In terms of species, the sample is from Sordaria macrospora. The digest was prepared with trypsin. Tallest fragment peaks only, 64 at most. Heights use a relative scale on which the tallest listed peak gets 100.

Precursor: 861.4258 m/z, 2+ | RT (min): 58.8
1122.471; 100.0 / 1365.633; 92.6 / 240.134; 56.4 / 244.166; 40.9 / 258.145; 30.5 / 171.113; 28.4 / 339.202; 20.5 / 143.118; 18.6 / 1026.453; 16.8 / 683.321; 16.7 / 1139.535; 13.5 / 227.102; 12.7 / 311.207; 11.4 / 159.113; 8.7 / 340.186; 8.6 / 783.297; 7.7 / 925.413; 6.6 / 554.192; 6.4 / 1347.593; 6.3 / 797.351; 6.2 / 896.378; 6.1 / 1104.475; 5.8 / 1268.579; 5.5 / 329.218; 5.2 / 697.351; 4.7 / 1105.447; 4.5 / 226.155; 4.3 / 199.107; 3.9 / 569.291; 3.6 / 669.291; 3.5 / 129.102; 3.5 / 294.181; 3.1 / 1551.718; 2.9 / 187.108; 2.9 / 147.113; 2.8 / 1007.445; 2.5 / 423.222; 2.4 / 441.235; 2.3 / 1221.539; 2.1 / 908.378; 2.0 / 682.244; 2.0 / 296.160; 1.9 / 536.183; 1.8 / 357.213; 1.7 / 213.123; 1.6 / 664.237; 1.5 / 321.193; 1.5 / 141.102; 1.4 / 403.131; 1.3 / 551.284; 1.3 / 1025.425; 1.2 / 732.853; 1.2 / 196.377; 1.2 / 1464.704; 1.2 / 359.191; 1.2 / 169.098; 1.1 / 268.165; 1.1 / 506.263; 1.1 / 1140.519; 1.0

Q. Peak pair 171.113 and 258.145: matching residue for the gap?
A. The gap is 87.032, which matches serine (S), residue mass 87.032.

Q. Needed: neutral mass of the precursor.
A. First m/z − 1.00728, then × 2: 1720.837 Da.

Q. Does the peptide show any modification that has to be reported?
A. Yes. Modification entry: dioxidation on M11.

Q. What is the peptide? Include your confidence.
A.
* AVSVPELTQQM[Dioxidation]FDPK	0.90

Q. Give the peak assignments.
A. y(1) (147.113), y(2) (244.166), y(3) (359.191), y(4) (506.263), y(5) (669.291), y(6) (797.351), y(7) (925.413), y(8) (1026.453), y(9) (1139.535), y(10) (1268.579), y(11) (1365.633), y(11)^2 (683.321), y(12) (1464.704), y(12)^2 (732.853), b(2) (171.113), b(3) (258.145), b(4) (357.213), y(1)-18 (129.102), y(2)-18 (226.155), y(7)-17 (908.378), b(3)-18 (240.134), b(4)-18 (339.202), a(2) (143.118), a(4) (329.218), int(VS-28) (159.113), int(VS-18) (169.098), int(VS) (187.108), int(PE-28) (199.107), int(PE) (227.102), int(PEL) (340.186), int(PELT) (441.235), int(QM[Dioxidation]FD) (554.192), int(PELTQ) (569.291), int(PELTQQ) (697.351)

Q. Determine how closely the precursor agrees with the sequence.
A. Since the calculated m/z is 861.4244, the error works out to +1.7 ppm.

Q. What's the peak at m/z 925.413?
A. Assignment for m/z 925.413: y(7), i.e. the last 7 residues (QQMFDPK), charge 1+.